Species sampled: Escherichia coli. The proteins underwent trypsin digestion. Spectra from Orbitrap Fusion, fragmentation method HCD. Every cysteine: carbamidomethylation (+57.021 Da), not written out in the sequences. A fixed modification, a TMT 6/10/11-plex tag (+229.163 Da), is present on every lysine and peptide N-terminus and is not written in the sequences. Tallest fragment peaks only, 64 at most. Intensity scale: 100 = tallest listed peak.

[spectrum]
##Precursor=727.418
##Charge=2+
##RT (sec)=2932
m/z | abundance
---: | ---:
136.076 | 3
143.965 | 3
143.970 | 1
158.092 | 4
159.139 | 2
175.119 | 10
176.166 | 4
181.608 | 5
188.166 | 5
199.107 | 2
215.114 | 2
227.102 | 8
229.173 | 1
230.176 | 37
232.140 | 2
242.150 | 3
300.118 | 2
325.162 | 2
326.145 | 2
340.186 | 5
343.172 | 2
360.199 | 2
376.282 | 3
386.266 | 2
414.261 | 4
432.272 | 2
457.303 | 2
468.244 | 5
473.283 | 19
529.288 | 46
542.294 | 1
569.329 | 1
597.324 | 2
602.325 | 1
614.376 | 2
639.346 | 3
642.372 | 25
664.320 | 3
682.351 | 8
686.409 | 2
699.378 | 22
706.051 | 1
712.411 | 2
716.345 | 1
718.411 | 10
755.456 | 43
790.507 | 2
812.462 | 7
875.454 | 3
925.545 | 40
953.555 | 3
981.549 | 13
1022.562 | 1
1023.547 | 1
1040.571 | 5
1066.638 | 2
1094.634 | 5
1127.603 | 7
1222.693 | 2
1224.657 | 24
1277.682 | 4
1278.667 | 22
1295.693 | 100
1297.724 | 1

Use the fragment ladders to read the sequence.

The precursor at m/z 727.418 with charge 2+ has a neutral mass of 1452.821 Da.

y series (read from the C-terminus; start 19.018, water plus a proton):
y1 175.119: +156.101 = R
y2 232.140: +57.021 = G
y3 360.199: +128.059 = Q
y4 473.283: +113.084 = L/I
y5 602.325: +129.042 = E
y6 699.378: +97.053 = P
y7 812.462: +113.084 = L/I
y8 925.545: +113.083 = L/I
y9 1040.571: +115.026 = D
y10 1127.603: +87.032 = S
Final y -> MH+: 326.23 = P with the terminal +229.16

Here is the b series, read from the N-terminus and starting from a proton (1.007):
b ion 642.372: +641.365 = a gap, not read here
b ion 755.456: +113.084 = L/I
b ion 981.549: +226.093 = possibly E + P
b ion 1094.634: +113.085 = L/I
b ion 1222.693: +128.059 = Q
The whole peptide (MH+ - H2O) lies 213.13 above the last b ion, matching possibly G + R, or N + V

Sequence matched: PSDLIPELQGR (theoretical mass 1452.814 Da). Note that the steps do not separate L from I.

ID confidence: 99%
What each peak is:
158.092	y1-NH3
175.119	y1
199.107	int. PE-CO
215.114	y2-NH3
227.102	int. PE
232.140	y2
242.150	int. LQ
340.186	int. IPE
343.172	y3-NH3
360.199	y3
468.244	int. PELQ
473.283	y4
602.325	y5
642.372	b4
682.351	y6-NH3
699.378	y6
718.411	precursor-H2O²⁺
755.456	b5
812.462	y7
925.545	y8
953.555	a7
981.549	b7
1022.562	y9-H2O
1023.547	y9-NH3
1040.571	y9
1066.638	a8
1094.634	b8
1127.603	y10
1222.693	b9